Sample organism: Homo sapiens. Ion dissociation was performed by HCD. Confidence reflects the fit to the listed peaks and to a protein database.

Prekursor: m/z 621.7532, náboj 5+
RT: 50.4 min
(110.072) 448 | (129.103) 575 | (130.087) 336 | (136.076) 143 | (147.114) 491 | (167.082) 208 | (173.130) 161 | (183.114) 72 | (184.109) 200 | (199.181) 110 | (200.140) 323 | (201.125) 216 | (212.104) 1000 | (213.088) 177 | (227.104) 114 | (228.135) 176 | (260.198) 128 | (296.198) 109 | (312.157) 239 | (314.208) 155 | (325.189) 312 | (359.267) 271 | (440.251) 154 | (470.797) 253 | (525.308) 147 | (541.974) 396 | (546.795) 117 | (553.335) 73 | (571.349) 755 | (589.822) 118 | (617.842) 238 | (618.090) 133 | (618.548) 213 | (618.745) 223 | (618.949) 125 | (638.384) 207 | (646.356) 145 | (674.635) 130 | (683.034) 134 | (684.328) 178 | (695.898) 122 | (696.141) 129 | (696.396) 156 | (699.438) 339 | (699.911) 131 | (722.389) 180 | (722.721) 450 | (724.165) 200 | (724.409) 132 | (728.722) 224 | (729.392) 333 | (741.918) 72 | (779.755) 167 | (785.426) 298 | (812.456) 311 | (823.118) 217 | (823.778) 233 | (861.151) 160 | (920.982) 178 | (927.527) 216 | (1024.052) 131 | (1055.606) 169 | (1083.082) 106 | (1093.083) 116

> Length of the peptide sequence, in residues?
Residue count: 28.

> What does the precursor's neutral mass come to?
The neutral mass is 3103.730 Da, from (m/z − 1.00728) × 5.

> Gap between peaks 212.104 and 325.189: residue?
A difference of 113.085 is observed; it matches leucine or isoleucine (L/I), residue mass 113.084.

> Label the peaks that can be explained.
- y1, 147.114
- y2, 260.198
- y3, 359.267
- y5, 571.349
- y6, 699.438
- y8^2, 470.797
- y9, 1055.606
- y14^2, 812.456
- y14^3, 541.974
- y18^2, 1024.052
- y18^3, 683.034
- y19^3, 728.722
- y21^3, 785.426
- y22^3, 823.118
- y25^3, 927.527
- b2, 212.104
- b3, 325.189
- b5, 525.308
- b6, 638.384
- b18^3, 646.356
- b20^2, 1083.082
- b20^3, 722.389
- y1-18, 129.103
- y1-17, 130.087
- y5-18, 553.335
- a2, 184.109
- int(LS-28), 173.130
- int(LS-18), 183.114
- int(NL-28), 200.140
- int(LS), 201.125
- int(PD), 213.088
- int(PE), 227.104
- int(NL), 228.135
- int(LSL-18), 296.198
- int(PDV), 312.157
- int(LSL), 314.208
- int(KPDV), 440.251
- int(PETQLD), 684.328
- imm. H, 110.072
- b20^3 M+1, 722.721

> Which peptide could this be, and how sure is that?
PNLSLLLGIHSAQHPETQLDLQKPDVIK 99%

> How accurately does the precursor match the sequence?
Calculated m/z: 621.7479; error: +8.6 ppm.

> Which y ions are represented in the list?
y1, y2, y3, y5, y6, y8, y9, y14, y18, y19, y21, y22 and y25.

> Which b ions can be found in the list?
b2, b3, b5, b6, b18 and b20.

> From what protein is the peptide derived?
Centrosomal protein of 85 kDa (CEP85, Q6P2H3), residues 700 to 727.